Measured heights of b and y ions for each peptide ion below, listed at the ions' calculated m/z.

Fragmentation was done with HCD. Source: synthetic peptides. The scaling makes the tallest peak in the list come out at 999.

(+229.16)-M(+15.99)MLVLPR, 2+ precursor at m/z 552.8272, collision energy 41
175.119 / 999 y1
272.172 / 676 y2
385.256 / 183 y3
484.324 / 605 y4
508.246 / 310 b2
597.408 / 295 y5
621.330 / 394 b3
720.399 / 253 b4
833.483 / 56 b5
930.535 / 14 b6

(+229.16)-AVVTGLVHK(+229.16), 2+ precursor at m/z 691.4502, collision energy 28
301.207 / 480 b1
376.276 / 999 y1
400.276 / 619 b2
499.344 / 599 b3
513.335 / 869 y2
600.392 / 230 b4
612.403 / 539 y3
770.497 / 579 b6
869.566 / 909 b7
883.556 / 659 y6
982.625 / 529 y7
1006.625 / 230 b8
1081.693 / 240 y8

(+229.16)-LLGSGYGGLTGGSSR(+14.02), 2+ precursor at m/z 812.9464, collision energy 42
189.135 / 539 y1
276.167 / 60 y2
343.254 / 999 b1
363.199 / 40 y3
420.220 / 90 y4
456.338 / 260 b2
477.242 / 130 y5
513.360 / 150 b3
578.289 / 40 y6
600.392 / 90 b4
657.413 / 200 b5
691.373 / 30 y7
805.416 / 60 y9
820.477 / 50 b6
877.498 / 70 b7
934.520 / 160 b8
1112.533 / 40 y12
1169.555 / 70 y13
1282.639 / 40 y14

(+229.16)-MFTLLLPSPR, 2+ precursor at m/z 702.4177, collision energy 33
175.119 / 320 y1
272.172 / 260 y2
359.204 / 50 y3
361.211 / 949 b1
456.257 / 719 y4
508.279 / 440 b2
569.341 / 350 y5
609.327 / 370 b3
682.425 / 430 y6
722.411 / 659 b4
795.509 / 220 y7
835.495 / 999 b5
896.556 / 340 y8
948.579 / 949 b6
1043.625 / 549 y9
1132.664 / 80 b8

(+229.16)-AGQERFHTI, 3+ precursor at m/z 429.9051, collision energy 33
120.081 / 20 imm(F)
132.102 / 110 y1
233.150 / 210 y2
301.207 / 60 b1
337.193 / 20 y5++
358.229 / 90 b2
370.208 / 10 y3
386.219 / 699 b5++
459.753 / 300 b6++
486.287 / 50 b3
528.283 / 999 b7++
578.807 / 60 b8++
615.330 / 60 b4
918.500 / 30 b6

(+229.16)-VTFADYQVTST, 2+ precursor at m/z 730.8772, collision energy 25
120.066 / 20 y1
207.098 / 130 y2
308.145 / 140 y3
329.239 / 30 b1
407.214 / 30 y4
430.286 / 30 b2
648.392 / 200 b4
763.419 / 999 b5
926.482 / 330 b6
1054.541 / 769 b7
1153.609 / 539 b8
1254.657 / 180 b9

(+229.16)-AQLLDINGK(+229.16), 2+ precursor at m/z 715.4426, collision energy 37
301.207 / 426 b1
376.276 / 524 y1
429.266 / 704 b2
433.297 / 328 y2
542.350 / 459 b3
547.340 / 344 y3
655.434 / 295 b4
660.424 / 524 y4
770.461 / 999 b5
775.451 / 311 y5
883.545 / 164 b6
888.535 / 360 y6
997.588 / 131 b7
1001.619 / 213 y7
1054.609 / 65 b8
1129.678 / 115 y8

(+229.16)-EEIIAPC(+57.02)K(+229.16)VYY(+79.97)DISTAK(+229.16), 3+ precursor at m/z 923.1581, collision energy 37
359.213 / 440 b1
376.276 / 749 y1
447.313 / 290 y2
488.255 / 989 b2
548.361 / 280 y3
601.339 / 859 b3
635.393 / 450 y4
700.405 / 519 b8++
714.424 / 999 b4
748.477 / 539 y5
749.939 / 370 b9++
785.461 / 909 b5
831.470 / 330 b10++
863.504 / 240 y6
952.985 / 80 b11++
992.007 / 470 y12++
1010.499 / 400 b12++
1027.525 / 260 y13++
1067.041 / 70 b13++
1084.067 / 100 y14++
1106.533 / 110 y7
1140.609 / 60 y15++
1269.597 / 190 y8
1368.665 / 110 y9

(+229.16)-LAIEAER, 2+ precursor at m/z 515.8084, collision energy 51
175.119 / 949 y1
304.162 / 60 y2
343.254 / 599 b1
375.199 / 220 y3
414.291 / 999 b2
504.241 / 50 y4
527.375 / 400 b3
617.325 / 30 y5
656.418 / 270 b4
688.362 / 80 y6
727.455 / 20 b5

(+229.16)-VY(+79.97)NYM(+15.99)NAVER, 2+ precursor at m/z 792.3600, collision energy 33
175.119 / 999 y1
304.162 / 220 y2
329.239 / 470 b1
403.230 / 160 y3
474.267 / 180 y4
588.310 / 200 y5
686.311 / 220 b3
735.345 / 50 y6
849.375 / 320 b4
898.409 / 50 y7
996.410 / 100 b5
1012.452 / 40 y8
1110.453 / 70 b6
1181.490 / 80 b7
1255.481 / 120 y9
1280.558 / 70 b8
1409.601 / 160 b9

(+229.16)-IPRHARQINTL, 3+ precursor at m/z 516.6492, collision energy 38
132.102 / 469 y1
233.150 / 550 y2
298.708 / 897 b3++
343.254 / 999 b1
480.806 / 347 b6++
603.347 / 408 y10++
658.399 / 245 b9++
815.473 / 245 y7
952.532 / 469 y8